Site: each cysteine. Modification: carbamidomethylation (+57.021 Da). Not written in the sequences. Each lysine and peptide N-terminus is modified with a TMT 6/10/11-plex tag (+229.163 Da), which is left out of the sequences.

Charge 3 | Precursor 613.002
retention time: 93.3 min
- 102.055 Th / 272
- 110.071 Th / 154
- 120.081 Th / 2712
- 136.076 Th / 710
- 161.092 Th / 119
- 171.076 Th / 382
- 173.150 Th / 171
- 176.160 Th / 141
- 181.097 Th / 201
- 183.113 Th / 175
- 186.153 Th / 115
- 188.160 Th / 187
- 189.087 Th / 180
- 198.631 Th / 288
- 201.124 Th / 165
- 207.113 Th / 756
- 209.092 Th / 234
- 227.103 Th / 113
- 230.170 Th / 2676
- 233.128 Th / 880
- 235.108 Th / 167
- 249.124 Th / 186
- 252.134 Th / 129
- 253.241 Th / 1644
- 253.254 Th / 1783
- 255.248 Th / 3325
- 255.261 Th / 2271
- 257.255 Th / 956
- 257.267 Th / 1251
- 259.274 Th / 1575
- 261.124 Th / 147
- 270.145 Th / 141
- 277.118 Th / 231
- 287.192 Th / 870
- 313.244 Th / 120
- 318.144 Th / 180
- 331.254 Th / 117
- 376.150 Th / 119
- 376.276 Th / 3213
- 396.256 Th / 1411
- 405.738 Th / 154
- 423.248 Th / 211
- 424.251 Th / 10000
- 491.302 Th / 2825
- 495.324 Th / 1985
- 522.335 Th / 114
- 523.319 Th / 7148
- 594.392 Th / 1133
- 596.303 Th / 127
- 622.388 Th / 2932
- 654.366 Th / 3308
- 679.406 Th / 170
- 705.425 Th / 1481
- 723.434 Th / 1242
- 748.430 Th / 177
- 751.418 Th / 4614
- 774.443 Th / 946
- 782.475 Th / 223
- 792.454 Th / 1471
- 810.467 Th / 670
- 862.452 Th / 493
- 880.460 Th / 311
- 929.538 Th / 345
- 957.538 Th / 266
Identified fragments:
  424.251 b2
  523.319 b3
  751.418 y4
  654.366 y3
  376.276 y1
  622.388 b4
  491.302 y2
  120.081 Imm-F
  230.170 intact tag
  495.324 a3
  705.425 b5-H2O
  792.454 b6-H2O
  396.256 a2
  723.434 b5
  594.392 a4
  233.128 int(PY-CO)
  287.192 b1
  207.113 int(SF-CO)
  136.076 Imm-Y
  810.467 b6
  862.452 y5-H2O
  171.076 int(TS-H2O)
  929.538 a7
  880.460 y5
  102.055 Imm-E
  957.538 b7
  209.092 int(EP-H2O)
  277.118 int(FE)
  782.475 a6
  249.124 int(FE-CO)
  189.087 int(TS)
  183.113 int(VT-H2O)
  235.108 int(SF)
  201.124 int(VT)
  405.738 b6 2+
  110.071 Imm-H
  261.124 int(PY)
  161.092 int(TS-CO)
  376.150 int(PYD)
  227.103 int(EP)
Potential peptides:
* GHVVTSFEPYDK, almost certain, 99%
Chemical formula: C79[13C]8H131N17[15N]2O24
Explained intensity: 78%
Stretches of unproven order: none

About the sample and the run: Sample species: Mytilus galloprovincialis. The digesting enzyme was trypsin. Measured on LTQ Orbitrap Elite.